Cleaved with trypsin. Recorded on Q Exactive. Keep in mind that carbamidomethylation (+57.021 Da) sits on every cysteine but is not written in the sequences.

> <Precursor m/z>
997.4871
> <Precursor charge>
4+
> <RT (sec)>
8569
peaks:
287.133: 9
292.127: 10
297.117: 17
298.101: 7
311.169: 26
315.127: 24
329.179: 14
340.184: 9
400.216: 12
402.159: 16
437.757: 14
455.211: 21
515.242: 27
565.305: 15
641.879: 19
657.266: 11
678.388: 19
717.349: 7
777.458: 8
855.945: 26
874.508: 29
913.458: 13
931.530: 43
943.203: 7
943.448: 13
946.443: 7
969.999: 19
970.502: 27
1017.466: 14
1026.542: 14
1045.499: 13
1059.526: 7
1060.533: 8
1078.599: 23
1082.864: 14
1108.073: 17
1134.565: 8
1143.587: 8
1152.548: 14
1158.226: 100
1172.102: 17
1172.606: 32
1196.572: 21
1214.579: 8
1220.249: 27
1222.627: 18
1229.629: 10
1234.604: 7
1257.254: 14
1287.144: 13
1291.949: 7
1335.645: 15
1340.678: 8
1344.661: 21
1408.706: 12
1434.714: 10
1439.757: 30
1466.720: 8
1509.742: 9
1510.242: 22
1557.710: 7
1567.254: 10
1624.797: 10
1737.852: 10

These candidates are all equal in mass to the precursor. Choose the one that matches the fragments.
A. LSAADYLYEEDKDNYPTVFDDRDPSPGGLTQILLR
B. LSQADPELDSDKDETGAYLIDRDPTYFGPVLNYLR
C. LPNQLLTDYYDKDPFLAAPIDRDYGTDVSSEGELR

Answer: B (LSQADPELDSDKDETGAYLIDRDPTYFGPVLNYLR).

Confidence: confident, 99%
Ions assigned: int SQA at 287.133, int GAY at 292.127, b3-H2O at 311.169, int QAD at 315.127, b3 at 329.179, int PEL at 340.184, b4 at 400.216, int SQAD at 402.159, y7++ at 437.757, int DPEL at 455.211, b5 at 515.242, y4 at 565.305, int PELDSD at 657.266, y5 at 678.388, y6 at 777.458, y14++ at 855.945, y7 at 874.508, y15++ at 913.458, y8 at 931.530, y16++ at 969.999, y16++ M+1 at 970.502, y17++ at 1026.542, y9 at 1078.599, y28+++ at 1082.864, y18++ at 1108.073, y19++ at 1143.587, y30+++ at 1158.226, y20++ at 1172.102, y20++ M+1 at 1172.606, y31+++ at 1196.572, y32+++ at 1220.249, y21++ at 1222.627, y22++ at 1287.144, y34+++ at 1291.949, y23-H2O++ at 1335.645, y23++ at 1344.661, y24++ at 1408.706, y12 at 1439.757, y26++ at 1509.742, y26++ M+1 at 1510.242, y27++ at 1567.254